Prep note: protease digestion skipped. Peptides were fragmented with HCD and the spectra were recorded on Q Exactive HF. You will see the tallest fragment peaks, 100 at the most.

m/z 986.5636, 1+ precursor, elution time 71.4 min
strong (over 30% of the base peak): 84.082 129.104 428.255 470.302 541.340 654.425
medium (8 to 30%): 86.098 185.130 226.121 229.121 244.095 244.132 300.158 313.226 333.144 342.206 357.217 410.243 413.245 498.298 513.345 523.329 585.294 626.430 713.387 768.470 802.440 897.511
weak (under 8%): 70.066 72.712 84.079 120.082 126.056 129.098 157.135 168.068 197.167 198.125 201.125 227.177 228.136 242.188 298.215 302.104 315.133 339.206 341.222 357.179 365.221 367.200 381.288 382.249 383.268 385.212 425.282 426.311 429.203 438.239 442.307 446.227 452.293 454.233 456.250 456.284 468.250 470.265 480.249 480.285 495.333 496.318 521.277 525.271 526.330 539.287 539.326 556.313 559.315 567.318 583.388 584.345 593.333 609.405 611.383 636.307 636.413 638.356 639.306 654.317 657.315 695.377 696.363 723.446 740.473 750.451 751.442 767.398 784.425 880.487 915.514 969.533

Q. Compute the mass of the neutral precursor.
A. 985.556 Da, which is the difference m/z − 1.00728 multiplied by 1.

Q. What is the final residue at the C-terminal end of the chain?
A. A = alanine.

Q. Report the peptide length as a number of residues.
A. It contains 9 residues.

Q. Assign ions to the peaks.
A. 333.144: y3 +NEA; 446.227: y4 +I; 559.315: y5 +L; 802.440: y7 +KD; 185.130: b2 +AL; 313.226: b3 +K; 428.255: b4 +D; 541.340: b5 +L; 654.425: b6 +I; 768.470: b7 +N; 897.511: b8 +E; 315.133: y3-H2O; 429.203: y4-NH3; 657.315: y6-NH3; 784.425: y7-H2O; 410.243: b4-H2O; 523.329: b5-H2O; 636.413: b6-H2O; 750.451: b7-H2O; 751.442: b7-NH3; 880.487: b8-NH3; 157.135: a2; 513.345: a5; 626.430: a6; 740.473: a7; 969.533: prec-NH3; 341.222: internal-LIN; 342.206: internal-DLI; 357.179: internal-INE; 357.217: internal-LKD; 456.250: internal-DLIN; 470.265: internal-LINE; 470.302: internal-LKDL; 84.082: immonium K-NH3; 86.098: immonium L/I

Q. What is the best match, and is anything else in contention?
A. ALKDLINEA (prob. 99%)